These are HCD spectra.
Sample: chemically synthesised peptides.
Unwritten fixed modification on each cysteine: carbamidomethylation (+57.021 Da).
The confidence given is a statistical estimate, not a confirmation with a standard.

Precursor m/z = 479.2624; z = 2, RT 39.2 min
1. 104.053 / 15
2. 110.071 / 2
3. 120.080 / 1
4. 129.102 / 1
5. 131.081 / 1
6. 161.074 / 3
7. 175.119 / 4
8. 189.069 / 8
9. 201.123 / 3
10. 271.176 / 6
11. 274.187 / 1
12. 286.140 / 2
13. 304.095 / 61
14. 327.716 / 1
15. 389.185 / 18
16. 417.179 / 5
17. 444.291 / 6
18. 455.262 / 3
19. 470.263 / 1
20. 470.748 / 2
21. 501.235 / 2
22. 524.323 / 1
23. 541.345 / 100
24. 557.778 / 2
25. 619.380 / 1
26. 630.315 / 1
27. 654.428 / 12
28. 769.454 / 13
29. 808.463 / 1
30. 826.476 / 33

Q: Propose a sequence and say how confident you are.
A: MGDLPGLVR
Probability correct: 99%

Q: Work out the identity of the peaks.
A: imm M at 104.053; a2 at 161.074; y1 at 175.119; b2 at 189.069; y5++ at 271.176; y2 at 274.187; int GDL at 286.140; b3 at 304.095; y6++ at 327.716; a4 at 389.185; b4 at 417.179; y4 at 444.291; prec-NH3++ at 470.748; y5-NH3 at 524.323; y5 at 541.345; y6 at 654.428; y7 at 769.454; y8-H2O at 808.463; y8 at 826.476

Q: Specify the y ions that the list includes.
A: y1, y2, y4, y5, y6, y7 and y8.

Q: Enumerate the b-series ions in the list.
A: b2, b3 and b4.